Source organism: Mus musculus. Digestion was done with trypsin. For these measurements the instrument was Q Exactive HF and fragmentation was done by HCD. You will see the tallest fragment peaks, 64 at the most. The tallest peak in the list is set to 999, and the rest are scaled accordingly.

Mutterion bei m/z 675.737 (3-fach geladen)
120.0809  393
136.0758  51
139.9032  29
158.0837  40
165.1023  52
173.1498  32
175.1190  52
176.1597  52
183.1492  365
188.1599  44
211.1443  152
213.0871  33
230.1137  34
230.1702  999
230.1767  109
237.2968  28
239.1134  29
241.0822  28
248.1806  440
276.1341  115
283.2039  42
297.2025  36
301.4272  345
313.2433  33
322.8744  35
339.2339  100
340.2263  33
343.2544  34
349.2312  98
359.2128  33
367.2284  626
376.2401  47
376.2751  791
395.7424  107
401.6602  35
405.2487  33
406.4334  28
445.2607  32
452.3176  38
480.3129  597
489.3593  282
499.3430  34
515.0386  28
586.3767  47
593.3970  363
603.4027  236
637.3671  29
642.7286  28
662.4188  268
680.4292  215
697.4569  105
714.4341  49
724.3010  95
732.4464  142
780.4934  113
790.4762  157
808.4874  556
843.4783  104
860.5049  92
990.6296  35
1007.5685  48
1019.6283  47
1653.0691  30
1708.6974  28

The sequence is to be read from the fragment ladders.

The 3+ precursor at m/z 675.737 corresponds to a neutral mass of 2024.189 Da.

With water plus a proton (19.018) as the starting point, the y ladder from the C-terminus reads:
y1 376.2751: +357.2573 = K(+229.16)
y2 489.3593: +113.0842 = L/I
y3 603.4027: +114.0434 = N
y4 732.4464: +129.0437 = E
y5 860.5049: +128.0585 = Q
y6 1007.5685: +147.0636 = F
How far from the last y ion to MH+? 1017.63 = an unread stretch

Series: b; read from: N-terminus; start: a proton (1.007):
b1 367.2284: +366.2211 = H with the terminal +229.16
b2 480.3129: +113.0845 = L/I
b3 593.3970: +113.0841 = L/I
b4 680.4292: +87.0322 = S
b5 808.4874: +128.0582 = Q

The complement of y 1007.5685 lies 210.15 from b 808.4874: perhaps L/I + P (order unknown)

The steps fix [+229.1629]-HLLSQ[210.15 Da]FQENLK[+229.1629], where a mass stands for residues that they leave open. Mass does not tell L from I, so L stands for either.

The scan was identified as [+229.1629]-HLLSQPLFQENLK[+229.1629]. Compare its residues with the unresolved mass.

210.15 Da is PL, whose residues add up to 210.137.
The peptide's calculated mass is 2024.182 Da.

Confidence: 0.99
Fragment assignments: 376.28 [y1+], 489.36 [y2+], 603.40 [y3+], 732.45 [y4+], 860.50 [y5+], 1007.57 [y6+], 367.23 [b1+], 480.31 [b2+], 593.40 [b3+], 297.20 [b3++], 680.43 [b4+], 808.49 [b5+], 586.38 [y3-NH3+], 714.43 [y4-H2O+], 843.48 [y5-NH3+], 662.42 [b4-H2O+], 790.48 [b5-H2O+], 395.74 [b5-H2O++], 339.23 [a1+], 452.32 [a2+], 780.49 [a5+], 183.15 [internal PL-CO], 211.14 [internal PL], 276.13 [internal FQ], 120.08 [immonium F], 230.17 [tag ion]